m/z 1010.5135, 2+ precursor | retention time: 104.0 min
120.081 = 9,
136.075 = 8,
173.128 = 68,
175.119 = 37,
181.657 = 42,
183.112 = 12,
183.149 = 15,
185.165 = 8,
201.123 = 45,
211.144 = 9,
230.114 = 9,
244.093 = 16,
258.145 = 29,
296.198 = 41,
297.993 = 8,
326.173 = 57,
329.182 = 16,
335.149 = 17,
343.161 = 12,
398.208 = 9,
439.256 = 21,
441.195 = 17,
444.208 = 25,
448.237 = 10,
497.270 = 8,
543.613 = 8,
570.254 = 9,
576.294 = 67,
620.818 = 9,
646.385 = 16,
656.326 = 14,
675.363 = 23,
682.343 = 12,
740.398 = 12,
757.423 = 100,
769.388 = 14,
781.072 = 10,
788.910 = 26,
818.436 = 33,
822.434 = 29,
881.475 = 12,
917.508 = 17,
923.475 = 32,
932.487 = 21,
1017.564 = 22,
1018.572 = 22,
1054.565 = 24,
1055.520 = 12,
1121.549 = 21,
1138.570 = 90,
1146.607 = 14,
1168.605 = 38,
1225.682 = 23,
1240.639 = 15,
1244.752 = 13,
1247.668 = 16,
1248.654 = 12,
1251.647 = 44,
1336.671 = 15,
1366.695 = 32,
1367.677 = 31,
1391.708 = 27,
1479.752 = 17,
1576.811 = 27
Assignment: TVGADPLDIQSTFVGAIC[Carbamidomethyl]R (confidence 0.99)
Mods: carbamidomethylation on C18
Theoretical neutral mass: 2019.0095 Da
Intensity explained: 55%
Cleavages seen: 15 of 18
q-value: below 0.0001
From protein: Possible lipoprotein LprC (lprC, O86337)
Protein positions: 65-83
Taxon: Mycobacterium tuberculosis
Measured neutral mass: 2019.012 Da
Order taken from the database: T1-V2, Q10-S11, G15-A16
Labelled peaks: immonium F at 120.081, a2 at 173.128, y1 at 175.119, b2-H2O at 183.112, int(PL-CO) at 183.149, b2 at 201.123, int(PL) at 211.144, int(GAD) at 244.093, b3 at 258.145, int(DPL) at 326.173, b4 at 329.182, y2 at 335.149, int(VGAD) at 343.161, int(PLDI) at 439.256, int(DPLD) at 441.195, b5 at 444.208, y3 at 448.237, y5 at 576.294, y6 at 675.363, y13^2 at 740.398, y14^2 at 788.910, y7 at 822.434, y8 at 923.475, y10-NH3 at 1121.549, y10 at 1138.570, y11 at 1251.647, y12 at 1366.695, y13 at 1479.752, y14 at 1576.811
Probable second peptide in the scan: GATVLAHNYQLPAIQDVADHVGDSLALSR, charge 3, m/z 1011.19; its peaks: b3 at 230.114, y6 at 646.385, y8 at 818.436, y9 at 917.508, y10 at 1054.565, b10 at 1055.520, b11 at 1168.605

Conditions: The sample was prepared from Mycobacterium tuberculosis H37Rv. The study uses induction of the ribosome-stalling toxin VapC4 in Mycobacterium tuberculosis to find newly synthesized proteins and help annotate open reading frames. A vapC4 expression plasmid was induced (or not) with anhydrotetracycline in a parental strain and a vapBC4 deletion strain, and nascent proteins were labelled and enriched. The peptides come from proteins digested with trypsin. The mass spectrometer used for acquisition was Orbitrap Eclipse.